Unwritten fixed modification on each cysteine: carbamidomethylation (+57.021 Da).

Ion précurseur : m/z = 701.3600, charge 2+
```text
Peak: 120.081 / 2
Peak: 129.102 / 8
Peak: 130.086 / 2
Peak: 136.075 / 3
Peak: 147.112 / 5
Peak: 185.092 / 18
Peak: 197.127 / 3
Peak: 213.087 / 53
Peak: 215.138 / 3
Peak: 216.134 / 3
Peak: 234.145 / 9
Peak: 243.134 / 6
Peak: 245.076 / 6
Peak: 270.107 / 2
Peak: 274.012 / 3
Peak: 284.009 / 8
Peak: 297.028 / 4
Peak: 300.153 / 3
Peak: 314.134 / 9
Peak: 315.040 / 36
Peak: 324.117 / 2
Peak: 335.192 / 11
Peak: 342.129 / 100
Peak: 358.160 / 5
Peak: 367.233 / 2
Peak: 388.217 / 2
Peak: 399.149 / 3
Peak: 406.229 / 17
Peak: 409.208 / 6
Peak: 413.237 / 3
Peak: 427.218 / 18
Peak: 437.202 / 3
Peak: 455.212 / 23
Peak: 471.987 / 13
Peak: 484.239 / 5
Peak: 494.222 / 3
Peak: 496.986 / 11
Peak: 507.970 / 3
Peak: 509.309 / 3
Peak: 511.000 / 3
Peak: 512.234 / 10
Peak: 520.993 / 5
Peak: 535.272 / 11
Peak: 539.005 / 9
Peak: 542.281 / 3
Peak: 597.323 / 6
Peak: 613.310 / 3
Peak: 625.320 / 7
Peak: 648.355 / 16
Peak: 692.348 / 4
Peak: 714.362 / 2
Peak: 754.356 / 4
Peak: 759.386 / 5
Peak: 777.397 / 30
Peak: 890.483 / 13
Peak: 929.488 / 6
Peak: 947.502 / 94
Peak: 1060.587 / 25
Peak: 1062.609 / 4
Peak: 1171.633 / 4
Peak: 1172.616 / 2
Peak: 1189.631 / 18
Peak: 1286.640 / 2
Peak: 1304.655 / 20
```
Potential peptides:
1) PDEIGIELEATSK, very high, 99%
Chemical formula: C60H100N14O24; Cleavages seen: 12 of 12; Precursor neutral mass: 1400.705 Da; Stretches of unproven order: none
Fragment assignments:
y1: 147.112
y2: 234.145
y3: 335.192
y4: 406.229
y5: 535.272
y6: 648.355
y7: 777.397
y8: 890.483
y9: 947.502
y10: 1060.587
y11: 1189.631
y12: 1304.655
b2: 213.087
b3: 342.129
b4: 455.212
b5: 512.234
b6: 625.320
b7: 754.356
y1-H2O: 129.102
y1-NH3: 130.086
y2-H2O: 216.134
y4-H2O: 388.217
y7-H2O: 759.386
y9-H2O: 929.488
y12-H2O: 1286.640
b3-H2O: 324.117
b4-H2O: 437.202
b5-H2O: 494.222
a2: 185.092
a3: 314.134
a4: 427.218
a5: 484.239
a6: 597.323
precursor-H2O²⁺: 692.348
int EI-CO: 215.138
int EI: 243.134
int DE: 245.076
int EIG: 300.153
int DEI: 358.160
int EIGI: 413.237

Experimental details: The sample analysed here came from Homo sapiens. The method of fragmentation was HCD.